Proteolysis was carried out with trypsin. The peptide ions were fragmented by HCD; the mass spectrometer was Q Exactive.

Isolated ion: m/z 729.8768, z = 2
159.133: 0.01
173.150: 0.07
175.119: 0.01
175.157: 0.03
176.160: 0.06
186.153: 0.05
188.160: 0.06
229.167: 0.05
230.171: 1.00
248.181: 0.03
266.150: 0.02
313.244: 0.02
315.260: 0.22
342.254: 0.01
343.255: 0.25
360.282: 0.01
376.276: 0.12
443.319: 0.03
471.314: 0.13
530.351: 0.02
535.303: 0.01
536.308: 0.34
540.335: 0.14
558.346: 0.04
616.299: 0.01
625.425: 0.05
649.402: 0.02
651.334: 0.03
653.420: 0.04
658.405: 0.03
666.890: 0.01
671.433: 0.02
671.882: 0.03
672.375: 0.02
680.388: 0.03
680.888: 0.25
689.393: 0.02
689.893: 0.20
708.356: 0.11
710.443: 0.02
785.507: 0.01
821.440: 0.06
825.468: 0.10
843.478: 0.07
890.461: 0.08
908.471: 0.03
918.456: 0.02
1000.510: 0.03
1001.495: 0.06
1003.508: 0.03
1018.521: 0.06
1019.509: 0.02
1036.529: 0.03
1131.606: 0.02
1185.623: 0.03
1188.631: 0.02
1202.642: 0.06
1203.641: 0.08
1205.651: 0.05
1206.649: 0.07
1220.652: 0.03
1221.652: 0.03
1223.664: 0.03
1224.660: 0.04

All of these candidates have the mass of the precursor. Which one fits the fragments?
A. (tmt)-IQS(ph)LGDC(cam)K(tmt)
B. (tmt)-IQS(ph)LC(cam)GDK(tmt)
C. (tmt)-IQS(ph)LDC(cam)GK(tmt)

(tmt)-IQS(ph)LGDC(cam)K(tmt), labeled A.

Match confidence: very strong, 99%
Fragment annotation: 230.17 (intact tag); 315.26 (a1); 343.26 (b1); 376.28 (y1); 443.32 (a2); 471.31 (b2); 536.31 (y2); 540.34 (b3-H3PO4); 651.33 (y3); 653.42 (b4-H3PO4); 680.89 (parent-H3PO4++); 708.36 (y4); 710.44 (b5-H3PO4); 821.44 (y5); 825.47 (b6-H3PO4); 890.46 (y6-H3PO4); 1018.52 (y7-H3PO4)